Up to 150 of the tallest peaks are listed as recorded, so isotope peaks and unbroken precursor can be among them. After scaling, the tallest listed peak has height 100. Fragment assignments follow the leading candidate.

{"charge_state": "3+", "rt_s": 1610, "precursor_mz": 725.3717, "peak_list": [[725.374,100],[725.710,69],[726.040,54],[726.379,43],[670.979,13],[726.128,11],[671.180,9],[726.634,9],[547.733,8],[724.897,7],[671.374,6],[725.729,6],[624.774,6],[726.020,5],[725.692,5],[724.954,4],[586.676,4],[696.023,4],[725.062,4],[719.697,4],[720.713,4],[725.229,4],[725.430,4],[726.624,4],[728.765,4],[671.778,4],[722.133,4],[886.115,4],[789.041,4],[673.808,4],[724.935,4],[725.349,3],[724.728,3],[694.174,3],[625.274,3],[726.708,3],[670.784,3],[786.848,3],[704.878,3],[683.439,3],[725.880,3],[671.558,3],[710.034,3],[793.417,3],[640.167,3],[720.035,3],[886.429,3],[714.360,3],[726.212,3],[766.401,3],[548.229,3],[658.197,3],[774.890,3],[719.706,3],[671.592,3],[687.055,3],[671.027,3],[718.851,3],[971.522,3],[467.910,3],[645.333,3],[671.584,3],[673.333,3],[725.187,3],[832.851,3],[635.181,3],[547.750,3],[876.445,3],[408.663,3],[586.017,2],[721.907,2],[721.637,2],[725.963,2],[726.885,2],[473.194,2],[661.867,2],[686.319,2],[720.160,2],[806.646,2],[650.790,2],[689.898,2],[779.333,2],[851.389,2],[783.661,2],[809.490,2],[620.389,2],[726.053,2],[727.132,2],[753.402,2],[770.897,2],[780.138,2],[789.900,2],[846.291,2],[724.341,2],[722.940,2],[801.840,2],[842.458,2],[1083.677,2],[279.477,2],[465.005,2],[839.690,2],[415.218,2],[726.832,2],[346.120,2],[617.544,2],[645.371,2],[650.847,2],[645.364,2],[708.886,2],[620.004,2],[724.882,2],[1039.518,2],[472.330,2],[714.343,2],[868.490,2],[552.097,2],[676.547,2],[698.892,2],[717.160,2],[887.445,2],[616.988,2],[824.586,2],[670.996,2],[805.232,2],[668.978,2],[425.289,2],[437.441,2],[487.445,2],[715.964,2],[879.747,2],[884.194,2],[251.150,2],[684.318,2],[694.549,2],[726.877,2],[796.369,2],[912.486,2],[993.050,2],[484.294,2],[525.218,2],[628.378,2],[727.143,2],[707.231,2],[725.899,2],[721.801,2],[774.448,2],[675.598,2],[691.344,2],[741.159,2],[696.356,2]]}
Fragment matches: 472.330 (y4); 809.490 (y7 +SHL); 484.294 (y9++ +GT); 779.333 (b7); 547.733 (b10++ +SNN); 786.848 (b15-NH3++); 719.697 (precursor-NH3+++); 725.374 (precursor+++); 720.035 (precursor-NH3+++ 13C); 725.710 (precursor+++ 13C)
Sequence: AGSRYEDSNNLGTSHLLRLA
Conf.: 60%
Other contenders: nothing close
Precursor neutral mass: 2173.093 Da

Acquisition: This one is from Mus musculus. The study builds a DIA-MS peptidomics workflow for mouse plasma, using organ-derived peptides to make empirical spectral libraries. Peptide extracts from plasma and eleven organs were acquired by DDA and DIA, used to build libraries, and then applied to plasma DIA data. Experimental condition: material: liver; extract: endogenous peptide extract. Take into account that no protease digestion was applied to these peptides. Which instrument? timsTOF HT.